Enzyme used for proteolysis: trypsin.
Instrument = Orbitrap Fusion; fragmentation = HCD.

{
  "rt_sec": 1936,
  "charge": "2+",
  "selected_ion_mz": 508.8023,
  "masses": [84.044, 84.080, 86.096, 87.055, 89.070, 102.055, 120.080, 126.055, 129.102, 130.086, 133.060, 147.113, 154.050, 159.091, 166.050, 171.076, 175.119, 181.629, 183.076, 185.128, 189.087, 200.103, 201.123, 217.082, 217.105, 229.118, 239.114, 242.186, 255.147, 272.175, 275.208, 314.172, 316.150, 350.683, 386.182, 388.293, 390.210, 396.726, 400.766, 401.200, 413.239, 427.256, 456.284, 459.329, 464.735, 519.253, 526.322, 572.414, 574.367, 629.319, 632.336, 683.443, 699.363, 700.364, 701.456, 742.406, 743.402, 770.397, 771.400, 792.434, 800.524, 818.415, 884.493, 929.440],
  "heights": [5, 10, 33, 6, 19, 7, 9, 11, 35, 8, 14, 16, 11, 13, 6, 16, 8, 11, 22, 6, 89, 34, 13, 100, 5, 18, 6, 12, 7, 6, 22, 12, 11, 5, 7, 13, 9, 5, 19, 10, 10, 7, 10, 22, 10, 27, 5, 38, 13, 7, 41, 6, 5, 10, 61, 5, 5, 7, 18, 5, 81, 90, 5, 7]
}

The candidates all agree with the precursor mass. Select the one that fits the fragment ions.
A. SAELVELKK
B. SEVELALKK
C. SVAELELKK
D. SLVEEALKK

B: SEVELALKK. b and y ions with a match: 6 for A, 12 for B, 5 for C and 7 for D.

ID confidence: 0.99
Matched peaks: Imm-E-H2O = 84.044; Imm-K-NH3 = 84.080; Imm-L/I = 86.096; Imm-E = 102.055; y1-H2O = 129.102; y1-NH3 = 130.086; y1 = 147.113; internal LA = 185.128; a2 = 189.087; internal EV-CO = 201.123; b2 = 217.082; internal EV = 229.118; internal LK = 242.186; y2 = 275.208; internal ELA = 314.172; b3 = 316.150; y3 = 388.293; y7²⁺ = 400.766; internal VELA = 413.239; internal ELAL = 427.256; y8-H2O²⁺ = 456.284; y4 = 459.329; y5 = 572.414; b6 = 629.319; y6-H2O = 683.443; y6 = 701.456; b7 = 742.406; y7 = 800.524